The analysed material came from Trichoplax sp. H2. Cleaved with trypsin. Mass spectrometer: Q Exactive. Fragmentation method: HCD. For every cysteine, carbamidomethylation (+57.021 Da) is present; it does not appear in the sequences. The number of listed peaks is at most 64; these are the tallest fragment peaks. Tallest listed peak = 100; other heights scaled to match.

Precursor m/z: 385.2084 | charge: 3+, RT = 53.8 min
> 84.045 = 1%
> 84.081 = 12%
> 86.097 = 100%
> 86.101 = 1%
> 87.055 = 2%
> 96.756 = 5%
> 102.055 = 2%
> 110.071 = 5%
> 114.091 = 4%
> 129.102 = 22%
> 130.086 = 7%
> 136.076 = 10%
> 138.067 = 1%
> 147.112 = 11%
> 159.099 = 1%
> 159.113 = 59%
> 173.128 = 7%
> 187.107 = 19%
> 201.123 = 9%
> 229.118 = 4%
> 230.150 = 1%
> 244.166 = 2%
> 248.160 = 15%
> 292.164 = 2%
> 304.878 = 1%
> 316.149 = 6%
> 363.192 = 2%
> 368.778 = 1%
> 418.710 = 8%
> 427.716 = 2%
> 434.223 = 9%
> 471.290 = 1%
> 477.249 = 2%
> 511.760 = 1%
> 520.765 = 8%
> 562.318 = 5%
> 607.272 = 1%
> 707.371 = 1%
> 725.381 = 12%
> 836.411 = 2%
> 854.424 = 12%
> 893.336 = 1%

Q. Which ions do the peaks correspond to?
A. 147.112 -> y_1 +K; 248.160 -> y_2 +T; 434.223 -> y_4 +GE; 562.318 -> y_5 +K; 725.381 -> y_6 +Y; 363.192 -> y_6(2+); 854.424 -> y_7 +E; 427.716 -> y_7(2+); 477.249 -> y_8(2+) +V; 520.765 -> y_9(2+) +S; 201.123 -> b_2 +IS; 129.102 -> y_1-H2O; 130.086 -> y_1-NH3; 230.150 -> y_2-H2O; 707.371 -> y_6-H2O; 836.411 -> y_7-H2O; 418.710 -> y_7-H2O(2+); 511.760 -> y_9-H2O(2+); 173.128 -> a_2; 159.113 -> internal-SV-CO; 187.107 -> internal-SV; 229.118 -> internal-VE; 292.164 -> internal-YK; 316.149 -> internal-SVE; 84.045 -> Imm-E-H2O; 84.081 -> Imm-K-NH3; 86.097 -> Imm-L/I; 102.055 -> Imm-E; 136.076 -> Imm-Y

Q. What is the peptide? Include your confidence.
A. ISVEYKGETK
Conf.: almost certain

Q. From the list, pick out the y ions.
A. y1, y2, y4, y5, y6, y7, y8 and y9.

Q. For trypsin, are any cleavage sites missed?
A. Yes: after K6 (1 in all).

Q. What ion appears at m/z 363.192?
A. The identity of the m/z 363.192 peak is y_6(2+): the last 6 residues (YKGETK), charge 2+.